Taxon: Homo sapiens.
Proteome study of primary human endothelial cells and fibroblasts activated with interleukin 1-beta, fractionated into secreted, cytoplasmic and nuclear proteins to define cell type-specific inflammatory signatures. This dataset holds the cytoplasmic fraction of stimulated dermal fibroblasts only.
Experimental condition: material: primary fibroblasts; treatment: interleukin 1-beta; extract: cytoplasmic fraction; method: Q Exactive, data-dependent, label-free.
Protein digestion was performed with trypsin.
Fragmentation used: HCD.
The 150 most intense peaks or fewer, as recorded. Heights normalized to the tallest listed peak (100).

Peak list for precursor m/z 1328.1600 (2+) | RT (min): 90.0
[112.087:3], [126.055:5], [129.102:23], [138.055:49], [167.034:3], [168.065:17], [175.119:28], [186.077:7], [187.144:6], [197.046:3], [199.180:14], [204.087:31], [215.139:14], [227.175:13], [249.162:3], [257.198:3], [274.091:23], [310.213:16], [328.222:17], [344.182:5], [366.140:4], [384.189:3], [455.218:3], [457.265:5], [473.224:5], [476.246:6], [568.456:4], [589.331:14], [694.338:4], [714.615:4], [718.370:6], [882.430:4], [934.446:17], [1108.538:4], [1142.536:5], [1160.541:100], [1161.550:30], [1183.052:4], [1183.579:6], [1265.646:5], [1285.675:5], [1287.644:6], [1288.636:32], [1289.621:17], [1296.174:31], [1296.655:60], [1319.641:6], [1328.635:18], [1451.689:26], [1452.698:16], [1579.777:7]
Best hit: LITLEEEM[Oxidation]TKYKPESEELTAER (prob. 99%)
Mods: oxidation on M8 | Molecular formula: C114H187N27O43S | Monoisotopic mass: 2654.2997 Da | Precursor mass error: +2.2 ppm | Cleavages seen: 11 of 21 | Source protein: Protein disulfide-isomerase (P4HB, P07237) | Protein positions: 317-338 | Protein's organism: Homo sapiens
Peak assignments: Imm-R-NH3 at 112.087; y1 at 175.119; int(IT-CO) at 187.144; a2 at 199.180; int(IT) at 215.139; b2 at 227.175; b3-H2O at 310.213; b3 at 328.222; int(TLE) at 344.182; int(ITLE) at 457.265; int(TLEE) at 473.224; y4 at 476.246; y5 at 589.331; y6 at 718.370; y8 at 934.446; y10-H2O at 1142.536; y10 at 1160.541; y10 iso1 at 1161.550; y11 at 1288.636; parent-NH3^2 at 1319.641; y12 at 1451.689; y12 iso1 at 1452.698; y13 at 1579.777